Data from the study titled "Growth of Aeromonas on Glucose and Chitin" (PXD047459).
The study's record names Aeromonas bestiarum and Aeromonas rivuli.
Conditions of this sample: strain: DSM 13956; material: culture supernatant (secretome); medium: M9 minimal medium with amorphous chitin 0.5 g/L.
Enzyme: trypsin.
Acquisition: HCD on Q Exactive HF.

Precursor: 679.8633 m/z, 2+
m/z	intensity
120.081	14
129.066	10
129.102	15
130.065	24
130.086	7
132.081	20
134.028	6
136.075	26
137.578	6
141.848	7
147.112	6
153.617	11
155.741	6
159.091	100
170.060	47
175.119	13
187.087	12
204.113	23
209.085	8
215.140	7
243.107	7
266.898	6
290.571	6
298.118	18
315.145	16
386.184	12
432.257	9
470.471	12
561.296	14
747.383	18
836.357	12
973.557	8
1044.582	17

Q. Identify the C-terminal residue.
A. It is arginine (R).

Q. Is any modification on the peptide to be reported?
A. No, there is none to report.

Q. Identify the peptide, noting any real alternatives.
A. WQALLWELSGR [99%]

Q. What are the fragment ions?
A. imm. W = 159.091 | y1 = 175.119 | b2-NH3 = 298.118 | b2 = 315.145 | b3 = 386.184 | y4 = 432.257 | y5 = 561.296 | y6 = 747.383 | y8 = 973.557 | y9 = 1044.582